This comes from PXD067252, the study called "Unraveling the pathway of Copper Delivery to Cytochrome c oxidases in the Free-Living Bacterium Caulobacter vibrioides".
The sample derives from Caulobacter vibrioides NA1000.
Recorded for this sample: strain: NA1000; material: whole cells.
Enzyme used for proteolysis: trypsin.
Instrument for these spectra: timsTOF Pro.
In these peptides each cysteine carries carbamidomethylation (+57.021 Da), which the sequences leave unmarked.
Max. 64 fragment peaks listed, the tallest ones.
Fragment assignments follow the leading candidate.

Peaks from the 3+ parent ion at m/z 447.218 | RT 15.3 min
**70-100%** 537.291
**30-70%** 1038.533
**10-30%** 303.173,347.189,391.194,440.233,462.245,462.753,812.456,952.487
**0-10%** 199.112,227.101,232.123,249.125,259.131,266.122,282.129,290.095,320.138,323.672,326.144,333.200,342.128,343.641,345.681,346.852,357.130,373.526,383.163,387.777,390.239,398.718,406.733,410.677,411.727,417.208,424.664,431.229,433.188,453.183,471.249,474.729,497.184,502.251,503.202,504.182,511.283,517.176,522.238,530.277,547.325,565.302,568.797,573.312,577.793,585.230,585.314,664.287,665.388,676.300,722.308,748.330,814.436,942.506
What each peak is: 227.101 [int PE] | 303.173 [y3] | 333.200 [y6^2] | 342.128 [int EDP] | 346.852 [y9^3] | 406.733 [y7^2] | 440.233 [y4] | 462.245 [y8-H2O^2] | 471.249 [y8^2] | 537.291 [y5] | 665.388 [y6] | 812.456 [y7] | 1038.533 [y9]
Proposed peptide: GEDPEFKPHGAR
Assignment confidence: confident, 99%
Also possible: none close
Modified residues: none
Formula: C58H86N18O19
Calculated monoisotopic mass: 1338.6317 Da
Explained intensity: 49%
Backbone bonds with an ion: 7 of 11
From protein: histidine kinase (CCNA_03027, A0A0H3CDR0)
Position in protein: 208-219
Organism: Caulobacter vibrioides